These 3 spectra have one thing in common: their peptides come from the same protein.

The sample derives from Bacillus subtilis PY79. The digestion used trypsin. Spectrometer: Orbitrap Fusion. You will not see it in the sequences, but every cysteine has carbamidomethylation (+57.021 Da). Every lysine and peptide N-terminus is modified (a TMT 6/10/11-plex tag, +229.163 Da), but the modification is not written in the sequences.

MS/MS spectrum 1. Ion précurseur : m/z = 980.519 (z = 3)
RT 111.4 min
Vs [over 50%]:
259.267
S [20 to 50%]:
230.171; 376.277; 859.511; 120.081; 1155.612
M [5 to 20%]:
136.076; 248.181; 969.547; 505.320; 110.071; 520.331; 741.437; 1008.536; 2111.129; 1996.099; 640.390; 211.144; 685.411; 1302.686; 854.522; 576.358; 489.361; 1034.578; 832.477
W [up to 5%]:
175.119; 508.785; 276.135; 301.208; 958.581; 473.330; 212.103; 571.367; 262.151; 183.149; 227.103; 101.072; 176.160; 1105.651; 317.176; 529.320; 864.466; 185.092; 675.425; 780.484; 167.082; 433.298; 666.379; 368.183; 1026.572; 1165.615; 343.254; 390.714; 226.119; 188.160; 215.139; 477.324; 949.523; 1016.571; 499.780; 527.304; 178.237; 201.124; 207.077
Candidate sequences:
1. APELTLDGEFQFDAAFVPSVAEK (0.99)
Assignments: {"y1 +K": 376.277, "y2 +E": 505.320, "y3 +A": 576.358, "y4 +V": 675.425, "y6 +PS": 859.511, "y7 +V": 958.581, "y8 +F": 1105.651, "b1 +A": 301.208, "b3 +PE": 527.304, "b4 +L": 640.390, "b5 +T": 741.437, "b6 +L": 854.522, "b7 +D": 969.547, "b8 +G": 1026.572, "b9 +E": 1155.612, "b10 +F": 1302.686, "Imm-Q": 101.072, "Imm-F": 120.081, "intact tag": 230.171}

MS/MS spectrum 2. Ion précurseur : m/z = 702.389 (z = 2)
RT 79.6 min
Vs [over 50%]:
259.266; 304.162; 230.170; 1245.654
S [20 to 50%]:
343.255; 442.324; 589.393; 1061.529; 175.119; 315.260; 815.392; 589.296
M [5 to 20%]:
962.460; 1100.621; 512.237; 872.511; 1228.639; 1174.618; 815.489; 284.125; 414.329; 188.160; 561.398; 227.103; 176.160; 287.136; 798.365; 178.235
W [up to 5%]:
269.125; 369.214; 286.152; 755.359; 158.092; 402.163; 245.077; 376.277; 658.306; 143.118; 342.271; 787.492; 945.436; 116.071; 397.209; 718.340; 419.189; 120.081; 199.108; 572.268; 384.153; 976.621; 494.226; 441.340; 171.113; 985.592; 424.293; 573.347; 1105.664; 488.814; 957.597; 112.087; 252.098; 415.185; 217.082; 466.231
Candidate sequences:
1. IVFPEGLDER (0.99)
Assignments: {"y1 +R": 175.119, "y2 +E": 304.162, "y3 +D": 419.189, "y5 +GL": 589.296, "y6 +E": 718.340, "y7 +P": 815.392, "y8 +F": 962.460, "y9 +V": 1061.529, "b1 +I": 343.255, "b2 +V": 442.324, "b3 +F": 589.393, "b5 +PE": 815.489, "b6 +G": 872.511, "b7 +L": 985.592, "b8 +D": 1100.621, "y1-NH3": 158.092, "y2-H2O": 286.152, "y2-NH3": 287.136, "y3-NH3": 402.163, "y5-NH3": 572.268, "y7-NH3": 798.365, "y8-NH3": 945.436, "a1": 315.260, "a2": 414.329, "a3": 561.398, "a5": 787.492, "a7": 957.597, "internal GL-CO": 143.118, "internal GL": 171.113, "internal PE-CO": 199.108, "internal DE-CO": 217.082, "internal PE": 227.103, "internal DE": 245.077, "internal PEG": 284.125, "internal PEGL": 397.209, "internal EGLD": 415.185, "internal PEGLD": 512.237, "Imm-R-NH3": 112.087, "Imm-F": 120.081, "intact tag": 230.170}

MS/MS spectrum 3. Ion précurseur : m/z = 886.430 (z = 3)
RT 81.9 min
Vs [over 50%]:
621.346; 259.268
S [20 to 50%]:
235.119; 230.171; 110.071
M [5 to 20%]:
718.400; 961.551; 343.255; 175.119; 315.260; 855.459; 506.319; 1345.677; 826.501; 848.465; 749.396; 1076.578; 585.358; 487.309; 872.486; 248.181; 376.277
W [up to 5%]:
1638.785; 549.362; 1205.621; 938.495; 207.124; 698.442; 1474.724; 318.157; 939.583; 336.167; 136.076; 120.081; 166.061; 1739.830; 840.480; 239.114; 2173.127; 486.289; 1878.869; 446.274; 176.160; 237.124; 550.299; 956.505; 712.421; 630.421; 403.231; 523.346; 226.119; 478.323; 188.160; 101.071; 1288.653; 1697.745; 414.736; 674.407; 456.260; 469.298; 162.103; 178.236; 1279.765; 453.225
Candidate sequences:
1. IYDPHTYEGM[+15.9949]EDLVQAFVER (0.90)
2. IYDPHTYEGM[+15.9949]EDLVAQFVER (0.10)
Assignments (best match): {"y1 +R": 175.119, "y3 +VE": 403.231, "y4 +F": 550.299, "y6 +QA": 749.396, "y7 +V": 848.465, "y8 +L": 961.551, "y9 +D": 1076.578, "y10 +E": 1205.621, "b1 +I": 343.255, "b2 +Y": 506.319, "b3 +D": 621.346, "b4 +P": 718.400, "b5 +H": 855.459, "b6 +T": 956.505, "y11-CH4SO": 1288.653, "y12-CH4SO": 1345.677, "y13-CH4SO": 1474.724, "b6-H2O": 938.495, "a1": 315.260, "a2": 478.323, "internal PH-CO": 207.124, "internal PH": 235.119, "internal HT": 239.114, "internal PHT-H2O": 318.157, "internal PHT": 336.167, "Imm-Q": 101.071, "Imm-H": 110.071, "Imm-F": 120.081, "Imm-Y": 136.076, "intact tag": 230.171}

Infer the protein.
Phosphate acetyltransferase (pta, P39646).

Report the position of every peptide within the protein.
IVFPEGLDER (19-28), IYDPHTYEGMEDLVQAFVER (69-88), APELTLDGEFQFDAAFVPSVAEK (228-250).

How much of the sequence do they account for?
The protein has 323 residues and they cover 53 of them (16%).